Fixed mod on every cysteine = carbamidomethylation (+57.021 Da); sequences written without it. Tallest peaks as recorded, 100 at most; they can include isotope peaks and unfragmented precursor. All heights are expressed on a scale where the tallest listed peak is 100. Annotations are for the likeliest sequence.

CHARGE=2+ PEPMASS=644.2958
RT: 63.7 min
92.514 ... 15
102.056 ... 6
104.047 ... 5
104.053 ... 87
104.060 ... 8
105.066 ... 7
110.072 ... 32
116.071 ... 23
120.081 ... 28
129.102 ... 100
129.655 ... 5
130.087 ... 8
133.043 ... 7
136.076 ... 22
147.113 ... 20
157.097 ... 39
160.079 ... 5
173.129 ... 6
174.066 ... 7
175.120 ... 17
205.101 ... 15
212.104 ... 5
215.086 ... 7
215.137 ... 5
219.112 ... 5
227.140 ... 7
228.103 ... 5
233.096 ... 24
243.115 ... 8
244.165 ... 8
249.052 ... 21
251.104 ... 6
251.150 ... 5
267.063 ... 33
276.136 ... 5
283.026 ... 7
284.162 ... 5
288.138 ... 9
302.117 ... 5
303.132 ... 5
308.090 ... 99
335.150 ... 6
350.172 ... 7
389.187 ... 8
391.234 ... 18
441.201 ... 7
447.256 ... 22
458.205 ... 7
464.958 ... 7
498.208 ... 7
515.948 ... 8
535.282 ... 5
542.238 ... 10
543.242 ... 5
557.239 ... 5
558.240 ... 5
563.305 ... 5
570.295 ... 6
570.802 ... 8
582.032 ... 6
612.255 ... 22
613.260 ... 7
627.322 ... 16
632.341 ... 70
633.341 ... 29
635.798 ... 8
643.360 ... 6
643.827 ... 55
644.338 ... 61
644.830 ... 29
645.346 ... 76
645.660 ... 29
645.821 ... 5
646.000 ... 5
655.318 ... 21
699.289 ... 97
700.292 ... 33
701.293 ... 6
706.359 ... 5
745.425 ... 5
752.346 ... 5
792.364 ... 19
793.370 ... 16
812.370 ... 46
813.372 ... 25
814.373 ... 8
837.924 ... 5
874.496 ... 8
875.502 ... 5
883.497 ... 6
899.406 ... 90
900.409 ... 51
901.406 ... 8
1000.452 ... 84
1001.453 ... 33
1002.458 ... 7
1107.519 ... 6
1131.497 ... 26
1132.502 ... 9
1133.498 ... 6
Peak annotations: 175.120 is y1 +R, 335.150 is y2 +C, 498.208 is y3 +Y, 612.255 is y4 +N, 699.289 is y5 +S, 812.370 is y6 +L, 899.406 is y7 +S, 1000.452 is y8 +T, 1131.497 is y9 +M, 157.097 is b2 +GV, 288.138 is b3 +M, 389.187 is b4 +T, 441.201 is y7-H2O 2+, 557.239 is y9-H2O 2+, 458.205 is b5-H2O, 129.102 is a2, 205.101 is internal-MT-CO, 215.086 is internal-MT-H2O, 233.096 is internal-MT, 104.053 is imm M, 133.043 is imm C(cam), 136.076 is imm Y, 613.260 is y4 13C, 700.292 is y5 13C, 701.293 is y5 13C2, 813.372 is y6 13C, 814.373 is y6 13C2, 900.409 is y7 13C, 901.406 is y7 13C2, 1001.453 is y8 13C, 1002.458 is y8 13C2, 1132.502 is y9 13C, 1133.498 is y9 13C2
Peptide: GVMTSLSNYCR
Estimated probability: 99%
Modified residues: only the fixed ones
Elemental formula: C52H86N16O18S2
Explained intensity: 48%
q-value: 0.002
Precursor neutral mass: 1286.577 Da

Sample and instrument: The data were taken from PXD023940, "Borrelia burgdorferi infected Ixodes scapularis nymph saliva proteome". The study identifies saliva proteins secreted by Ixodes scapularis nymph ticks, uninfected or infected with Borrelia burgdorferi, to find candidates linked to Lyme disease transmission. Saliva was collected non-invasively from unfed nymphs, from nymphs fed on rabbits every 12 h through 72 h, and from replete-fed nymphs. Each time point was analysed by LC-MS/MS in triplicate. Sample details: organism: Ixodes scapularis; material: saliva. Peptides were generated by digestion with trypsin. What were the spectra measured on? Q Exactive.